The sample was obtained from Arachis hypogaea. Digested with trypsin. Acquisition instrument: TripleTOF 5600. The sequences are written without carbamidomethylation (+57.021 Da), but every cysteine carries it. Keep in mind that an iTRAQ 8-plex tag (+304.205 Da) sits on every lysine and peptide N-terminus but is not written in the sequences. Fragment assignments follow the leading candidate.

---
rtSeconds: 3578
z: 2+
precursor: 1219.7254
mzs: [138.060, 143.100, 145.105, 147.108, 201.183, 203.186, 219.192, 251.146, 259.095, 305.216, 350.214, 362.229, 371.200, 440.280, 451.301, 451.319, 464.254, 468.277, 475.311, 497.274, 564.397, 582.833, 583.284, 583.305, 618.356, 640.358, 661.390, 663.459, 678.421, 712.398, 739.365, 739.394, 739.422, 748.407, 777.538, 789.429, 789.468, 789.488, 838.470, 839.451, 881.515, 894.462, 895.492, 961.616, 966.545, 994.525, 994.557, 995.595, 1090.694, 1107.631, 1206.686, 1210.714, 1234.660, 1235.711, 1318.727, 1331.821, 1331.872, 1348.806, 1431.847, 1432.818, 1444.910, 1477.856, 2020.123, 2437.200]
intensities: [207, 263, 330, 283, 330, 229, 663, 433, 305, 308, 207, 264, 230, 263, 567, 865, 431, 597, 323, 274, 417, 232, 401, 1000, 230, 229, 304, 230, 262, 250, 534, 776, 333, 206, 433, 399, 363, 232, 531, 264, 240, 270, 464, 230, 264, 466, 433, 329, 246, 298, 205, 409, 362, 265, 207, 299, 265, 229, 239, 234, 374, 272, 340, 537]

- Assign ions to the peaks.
  y1 +K	451.319
y2 +L	564.397
y3 +V	663.459
y6 +AIN	961.616
y7 +E	1090.694
y10 +GAI	1331.821
y11 +L	1444.910
b1 +Y	468.277
b2 +D	583.305
b4 +GV	739.394
b5 +V	838.470
b6 +G	895.492
b7 +V	994.557
b8 +L	1107.631
b10 +GA	1235.711
a1	440.280
precursor-H2O²⁺	1210.714
whole tag	305.216

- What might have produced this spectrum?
  1. YDGVVGVLGAIEAINVLK [99%]

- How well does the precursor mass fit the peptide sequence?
  Calc. m/z 1219.7276, error -1.8 ppm.